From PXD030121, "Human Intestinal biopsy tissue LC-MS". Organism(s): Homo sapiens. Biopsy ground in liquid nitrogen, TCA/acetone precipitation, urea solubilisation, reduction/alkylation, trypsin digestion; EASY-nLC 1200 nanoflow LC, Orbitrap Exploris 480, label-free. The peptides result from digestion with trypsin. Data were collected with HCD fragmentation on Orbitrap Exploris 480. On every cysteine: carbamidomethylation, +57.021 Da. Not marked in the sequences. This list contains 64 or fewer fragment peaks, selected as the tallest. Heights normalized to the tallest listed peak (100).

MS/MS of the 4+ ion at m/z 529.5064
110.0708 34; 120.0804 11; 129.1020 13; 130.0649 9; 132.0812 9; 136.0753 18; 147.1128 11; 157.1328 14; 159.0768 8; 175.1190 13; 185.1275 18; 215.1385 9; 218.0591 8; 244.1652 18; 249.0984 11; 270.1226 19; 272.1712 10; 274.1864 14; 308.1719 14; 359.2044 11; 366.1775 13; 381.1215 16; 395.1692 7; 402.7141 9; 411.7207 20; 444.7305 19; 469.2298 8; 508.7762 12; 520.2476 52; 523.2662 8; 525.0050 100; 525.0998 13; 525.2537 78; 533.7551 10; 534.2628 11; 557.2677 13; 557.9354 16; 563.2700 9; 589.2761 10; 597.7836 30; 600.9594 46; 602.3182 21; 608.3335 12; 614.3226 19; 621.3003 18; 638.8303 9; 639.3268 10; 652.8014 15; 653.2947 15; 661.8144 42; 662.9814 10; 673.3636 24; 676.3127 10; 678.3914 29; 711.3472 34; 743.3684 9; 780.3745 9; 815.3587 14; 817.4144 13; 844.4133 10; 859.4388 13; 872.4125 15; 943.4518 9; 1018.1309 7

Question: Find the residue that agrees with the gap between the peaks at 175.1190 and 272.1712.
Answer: Difference 97.0522, in line with proline (P) (residue mass 97.0528).

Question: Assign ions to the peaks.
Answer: 175.1190: y1 +R, 272.1712: y2 +P, 411.7207: y6++, 469.2298: y7++ +D, 533.7551: y8++ +E, 597.7836: y9++ +Q, 661.8144: y10++ +Q, 711.3472: y11++ +V, 520.2476: y12+++ +H, 844.4133: y13++ +E, 563.2700: y13+++, 600.9594: y14+++ +L, 662.9814: y15+++ +W, 557.2677: b4, 525.2537: b8++, 402.7141: y6-H2O++, 589.2761: y9-NH3++, 652.8014: y10-H2O++, 653.2947: y10-NH3++, 676.3127: b5-H2O, 525.0050: parent-H2O++++, 366.1775: EHV internal, 395.1692: EHQ internal, 110.0708: H immonium

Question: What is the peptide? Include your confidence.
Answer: QWLEHVQQEDEHQRPR [confident, 99%]